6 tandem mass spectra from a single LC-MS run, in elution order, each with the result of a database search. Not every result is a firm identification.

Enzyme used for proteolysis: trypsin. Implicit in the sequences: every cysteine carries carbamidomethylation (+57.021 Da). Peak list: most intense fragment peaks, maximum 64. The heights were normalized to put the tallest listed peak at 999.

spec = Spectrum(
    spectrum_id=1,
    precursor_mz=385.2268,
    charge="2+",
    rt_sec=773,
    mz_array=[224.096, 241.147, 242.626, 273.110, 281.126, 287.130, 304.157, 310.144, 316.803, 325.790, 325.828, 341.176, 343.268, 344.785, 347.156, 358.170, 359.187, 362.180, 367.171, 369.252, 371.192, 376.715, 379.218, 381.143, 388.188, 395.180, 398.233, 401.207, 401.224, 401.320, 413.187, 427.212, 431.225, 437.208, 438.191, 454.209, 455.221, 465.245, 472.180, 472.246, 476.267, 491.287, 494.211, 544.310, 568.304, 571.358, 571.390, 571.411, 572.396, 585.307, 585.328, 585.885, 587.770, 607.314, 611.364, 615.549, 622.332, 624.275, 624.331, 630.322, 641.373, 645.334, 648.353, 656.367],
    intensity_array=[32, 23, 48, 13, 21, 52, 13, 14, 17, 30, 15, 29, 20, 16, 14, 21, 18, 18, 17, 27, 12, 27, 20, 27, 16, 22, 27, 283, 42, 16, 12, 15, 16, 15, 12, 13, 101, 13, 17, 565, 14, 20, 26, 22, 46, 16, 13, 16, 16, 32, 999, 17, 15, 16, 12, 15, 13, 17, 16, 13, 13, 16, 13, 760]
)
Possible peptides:
1. LALAPER - toss-up
2. IAIAPER - toss-up
The sequence fits with Ile and with Leu.
Peak annotations (best match): 304.157 (y2); 401.207 (y3); 472.246 (y4); 585.328 (y5); 656.367 (y6); 369.252 (b4); 287.130 (y2-NH3); 455.221 (y4-NH3); 568.304 (y5-NH3); 376.715 (prec-NH3^2)

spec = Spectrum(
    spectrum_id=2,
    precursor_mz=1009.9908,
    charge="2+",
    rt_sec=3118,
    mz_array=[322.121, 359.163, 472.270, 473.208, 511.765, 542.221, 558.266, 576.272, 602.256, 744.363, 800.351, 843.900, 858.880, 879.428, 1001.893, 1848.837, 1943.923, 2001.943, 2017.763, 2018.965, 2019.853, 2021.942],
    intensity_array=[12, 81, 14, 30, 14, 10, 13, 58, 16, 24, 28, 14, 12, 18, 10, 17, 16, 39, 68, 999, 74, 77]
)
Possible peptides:
1. IGYNQPAGVRYPTENPWG - very likely
Precursor error: +1.2 ppm
Intensity explained: 79%
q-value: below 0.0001
Peak annotations: 359.163 (y3); 473.208 (y4); 602.256 (y5); 800.351 (y7); 1848.837 (y16); 576.272 (b5); 744.363 (b7); 879.428 (b16^2); 1943.923 (b17); 558.266 (b5-H2O); 2018.965 (prec)

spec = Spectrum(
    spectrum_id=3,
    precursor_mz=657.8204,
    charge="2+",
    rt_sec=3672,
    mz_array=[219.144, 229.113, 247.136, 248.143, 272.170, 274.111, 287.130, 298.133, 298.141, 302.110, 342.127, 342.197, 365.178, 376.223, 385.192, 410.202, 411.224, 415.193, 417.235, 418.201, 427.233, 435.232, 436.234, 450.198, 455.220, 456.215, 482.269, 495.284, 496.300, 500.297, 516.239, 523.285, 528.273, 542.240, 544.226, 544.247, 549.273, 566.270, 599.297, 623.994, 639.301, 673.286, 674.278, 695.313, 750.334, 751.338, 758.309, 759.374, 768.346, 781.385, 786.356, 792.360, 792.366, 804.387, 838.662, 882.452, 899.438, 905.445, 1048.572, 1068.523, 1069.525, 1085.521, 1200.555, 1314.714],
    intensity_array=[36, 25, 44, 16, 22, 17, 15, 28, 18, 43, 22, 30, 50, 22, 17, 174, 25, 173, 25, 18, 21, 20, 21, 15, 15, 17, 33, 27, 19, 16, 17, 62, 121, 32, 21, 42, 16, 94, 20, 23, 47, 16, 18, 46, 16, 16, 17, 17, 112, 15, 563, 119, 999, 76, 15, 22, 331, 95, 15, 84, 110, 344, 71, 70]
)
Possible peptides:
1. FVYLPEMPYR - near certain
Precursor error: -16.4 ppm
Intensity explained: 37%
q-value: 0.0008
Peak annotations: 435.232 (y3); 566.270 (y4); 695.313 (y5); 792.366 (y6); 905.445 (y7); 1068.523 (y8); 410.202 (b3); 523.285 (b4); 418.201 (y3-NH3); 219.144 (a2); 376.223 (internal VYL); 1069.525 (y8 13C)

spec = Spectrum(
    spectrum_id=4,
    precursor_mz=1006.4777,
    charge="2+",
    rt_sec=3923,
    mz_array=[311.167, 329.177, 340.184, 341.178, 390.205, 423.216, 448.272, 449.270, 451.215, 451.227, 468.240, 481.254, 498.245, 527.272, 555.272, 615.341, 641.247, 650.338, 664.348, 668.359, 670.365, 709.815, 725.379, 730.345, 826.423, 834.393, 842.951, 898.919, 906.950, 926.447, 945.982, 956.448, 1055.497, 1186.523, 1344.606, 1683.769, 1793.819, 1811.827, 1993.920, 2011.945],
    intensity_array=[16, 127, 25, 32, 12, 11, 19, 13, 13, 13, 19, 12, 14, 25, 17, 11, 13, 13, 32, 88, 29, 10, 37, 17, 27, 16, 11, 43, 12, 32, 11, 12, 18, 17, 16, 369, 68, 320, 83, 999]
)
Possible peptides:
1. TVQPELGTMEDFSELTSK - near certain
Precursor error: -2.4 ppm
Intensity explained: 85%
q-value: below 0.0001
Peak annotations: 448.272 (y4); 664.348 (y6); 926.447 (y8); 1055.497 (y9); 1186.523 (y10); 1344.606 (y12); 1683.769 (y15); 1811.827 (y16); 329.177 (b3); 555.272 (b5); 668.359 (b6); 725.379 (b7); 826.423 (b8); 1793.819 (y16-H2O); 311.167 (b3-H2O); 650.338 (b6-H2O); 2011.945 (prec); 340.184 (internal PEL); 468.240 (internal QPEL)

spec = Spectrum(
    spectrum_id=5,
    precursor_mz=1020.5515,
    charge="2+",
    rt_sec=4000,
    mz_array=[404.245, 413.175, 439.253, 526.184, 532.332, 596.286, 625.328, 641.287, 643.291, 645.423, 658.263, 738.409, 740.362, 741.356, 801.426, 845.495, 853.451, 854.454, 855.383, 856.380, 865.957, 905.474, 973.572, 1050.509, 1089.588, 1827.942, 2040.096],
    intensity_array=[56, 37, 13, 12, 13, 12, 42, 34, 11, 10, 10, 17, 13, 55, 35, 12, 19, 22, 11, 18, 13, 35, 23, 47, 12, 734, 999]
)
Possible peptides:
1. IVPEWLDVDAEKLQGTVK - very likely
Precursor error: -2.7 ppm
Intensity explained: 88%
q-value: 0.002
Peak annotations: 404.245 (y4); 973.572 (y9); 801.426 (y14^2); 865.957 (y15^2); 1827.942 (y16); 439.253 (b4); 625.328 (b5); 738.409 (b6); 853.451 (b7); 905.474 (y16-H2O^2); 2040.096 (prec); 641.287 (internal PEWLD); 740.362 (internal PEWLDV)

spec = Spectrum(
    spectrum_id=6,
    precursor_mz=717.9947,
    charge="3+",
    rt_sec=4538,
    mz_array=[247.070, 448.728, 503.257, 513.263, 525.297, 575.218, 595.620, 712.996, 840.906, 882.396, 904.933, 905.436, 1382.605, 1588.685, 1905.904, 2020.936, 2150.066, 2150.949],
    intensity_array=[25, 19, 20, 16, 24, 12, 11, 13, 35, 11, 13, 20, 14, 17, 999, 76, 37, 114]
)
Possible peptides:
1. MDPGASVLHYAQECFEGLK - very likely
Precursor error: -6.6 ppm
Intensity explained: 79%
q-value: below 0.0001
Peak annotations: 882.396 (y7); 840.906 (y14^2); 904.933 (y16^2); 1905.904 (y17); 2020.936 (y18); 1382.605 (b13-NH3); 905.436 (y16^2 13C)